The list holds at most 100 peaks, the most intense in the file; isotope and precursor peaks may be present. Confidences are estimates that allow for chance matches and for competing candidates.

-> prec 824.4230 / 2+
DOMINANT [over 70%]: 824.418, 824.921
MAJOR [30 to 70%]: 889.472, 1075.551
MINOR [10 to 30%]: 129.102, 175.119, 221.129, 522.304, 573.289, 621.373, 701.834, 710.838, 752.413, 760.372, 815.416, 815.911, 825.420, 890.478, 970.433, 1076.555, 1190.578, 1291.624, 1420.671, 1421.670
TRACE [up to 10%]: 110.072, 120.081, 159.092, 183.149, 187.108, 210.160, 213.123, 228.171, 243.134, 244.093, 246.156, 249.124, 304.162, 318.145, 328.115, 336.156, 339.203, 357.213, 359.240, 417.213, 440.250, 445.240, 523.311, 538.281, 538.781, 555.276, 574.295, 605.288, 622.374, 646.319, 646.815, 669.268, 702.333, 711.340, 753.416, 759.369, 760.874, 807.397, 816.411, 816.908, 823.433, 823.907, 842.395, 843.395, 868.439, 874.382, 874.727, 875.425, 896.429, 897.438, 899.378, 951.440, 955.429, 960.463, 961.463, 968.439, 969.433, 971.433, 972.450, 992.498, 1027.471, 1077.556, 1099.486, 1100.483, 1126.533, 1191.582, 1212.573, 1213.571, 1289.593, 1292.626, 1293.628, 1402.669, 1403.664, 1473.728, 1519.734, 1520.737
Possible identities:
- KVETDWHMVYLAR (0.99)
Chemical formula: C75H114N20O20S
Monoisotopic mass: 1646.8239 Da
Organism: Homo sapiens
Fragment assignments:
H immonium 110.072
W immonium 159.092
y1 175.119
b2-H2O 210.160
b2 228.171
y2 246.156
b3-H2O 339.203
b3 357.213
y3 359.240
b4-H2O 440.250
y7^2 445.240
y4 522.304
y4 isotope 523.311
y8^2 538.281
y8^2 isotope 538.781
b5-H2O 555.276
b5 573.289
b5 isotope 574.295
y5 621.373
y5 isotope 622.374
y10^2 646.319
y10^2 isotope 646.815
y11^2 710.838
y11^2 isotope 711.340
y6 752.413
y6 isotope 753.416
b6 759.369
y12^2 760.372
y12^2 isotope 760.874
precursor-H2O^2 815.416
precursor-NH3^2 815.911
precursor-NH3^2 isotope 816.411
precursor-NH3^2 2nd isotope 816.908
precursor^2 824.418
precursor^2 isotope 824.921
precursor^2 2nd isotope 825.420
y7 889.472
y7 isotope 890.478
b7 896.429
b7 isotope 897.438
b8 1027.471
y8 1075.551
y8 isotope 1076.555
y8 2nd isotope 1077.556
b9 1126.533
y9 1190.578
y9 isotope 1191.582
b10 1289.593
y10 1291.624
y10 isotope 1292.626
y10 2nd isotope 1293.628
y11 1420.671
y11 isotope 1421.670
b12 1473.728
y12 1519.734
y12 isotope 1520.737

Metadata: Species of origin: Homo sapiens. The proteins were cleaved with trypsin. The experiment used HCD for fragmentation.